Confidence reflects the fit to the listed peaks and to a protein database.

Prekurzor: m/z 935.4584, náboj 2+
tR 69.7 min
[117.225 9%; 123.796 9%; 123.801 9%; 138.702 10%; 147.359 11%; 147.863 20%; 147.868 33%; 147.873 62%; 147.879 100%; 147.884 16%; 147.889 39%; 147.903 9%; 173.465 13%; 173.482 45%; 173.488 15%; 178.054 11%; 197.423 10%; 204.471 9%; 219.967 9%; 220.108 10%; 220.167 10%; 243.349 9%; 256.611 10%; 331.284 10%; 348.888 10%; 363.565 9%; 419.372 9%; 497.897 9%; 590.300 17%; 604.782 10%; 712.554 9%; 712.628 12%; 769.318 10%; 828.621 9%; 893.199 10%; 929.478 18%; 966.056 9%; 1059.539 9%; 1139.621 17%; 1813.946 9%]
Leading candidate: GDLGVEC(cam)PLPELPAM(ox)QK
How sure: 0.60
Fragment assignments:
590.300  y5
929.478  y8
1139.621  y10

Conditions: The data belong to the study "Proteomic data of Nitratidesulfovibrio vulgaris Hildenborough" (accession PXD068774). Sample species: Nitratidesulfovibrio vulgaris str. Hildenborough. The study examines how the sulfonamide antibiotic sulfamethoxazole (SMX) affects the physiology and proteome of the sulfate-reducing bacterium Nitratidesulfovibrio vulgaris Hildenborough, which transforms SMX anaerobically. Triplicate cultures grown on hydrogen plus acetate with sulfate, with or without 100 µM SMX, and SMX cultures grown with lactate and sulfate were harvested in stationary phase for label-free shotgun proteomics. Conditions of this sample: strain: Hildenborough DSM 644; material: whole cell pellet; treatment: no sulfamethoxazole; dose: 0 µM; medium: hydrogen, acetate, sulfate; time: day 31, late stationary phase; extract: tryptic digest of crude extract. Digestion protease: trypsin. Instrument = Orbitrap Fusion; fragmentation = HCD.